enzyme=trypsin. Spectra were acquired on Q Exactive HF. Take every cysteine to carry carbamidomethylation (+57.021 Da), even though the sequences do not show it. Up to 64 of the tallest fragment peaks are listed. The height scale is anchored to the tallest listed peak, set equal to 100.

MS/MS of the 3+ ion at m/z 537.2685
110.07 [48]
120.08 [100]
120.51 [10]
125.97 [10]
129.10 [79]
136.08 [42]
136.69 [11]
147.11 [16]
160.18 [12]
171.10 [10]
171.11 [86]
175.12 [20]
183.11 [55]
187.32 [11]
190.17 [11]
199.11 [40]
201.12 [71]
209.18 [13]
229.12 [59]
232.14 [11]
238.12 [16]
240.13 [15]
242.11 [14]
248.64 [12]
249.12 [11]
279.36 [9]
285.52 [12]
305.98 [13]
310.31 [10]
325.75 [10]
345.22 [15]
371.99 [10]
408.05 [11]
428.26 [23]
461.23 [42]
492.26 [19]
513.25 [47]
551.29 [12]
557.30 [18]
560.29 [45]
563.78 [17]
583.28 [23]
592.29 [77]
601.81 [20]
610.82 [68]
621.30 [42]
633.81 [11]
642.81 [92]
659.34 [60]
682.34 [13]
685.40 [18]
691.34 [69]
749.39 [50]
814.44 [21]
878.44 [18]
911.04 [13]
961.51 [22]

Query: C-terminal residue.
It is arginine (R).

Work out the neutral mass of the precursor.
1608.784 Da, the result of (m/z minus 1.00728) times 3.

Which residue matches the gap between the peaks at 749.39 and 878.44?
It works out to 129.05, which fits glutamate (E) (residue mass 129.04).

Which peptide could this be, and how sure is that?
LDPTGTFEKEM(ox)IGR
P(correct): 0.99

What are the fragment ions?
mz,ion
120.08,Imm-F
642.81,y11^2
171.11,IG internal
592.29,y10^2
201.12,a2
691.34,y12^2
610.82,y11-CH4SO^2
659.34,y12-CH4SO^2
229.12,b2
749.39,y6
513.25,y8^2
560.29,y10-CH4SO^2
461.23,y12^3
621.30,y5
199.11,PT internal
583.28,y10-H2O^2
428.26,y4-CH4SO
961.51,y8-CH4SO
814.44,y7-CH4SO
175.12,y1
492.26,y4
557.30,y5-CH4SO
878.44,y7
685.40,y6-CH4SO
563.78,y9^2
238.12,y4-NH3^2
345.22,y3
682.34,y12-H2O^2
633.81,y11-H2O^2
249.12,TF internal
232.14,y2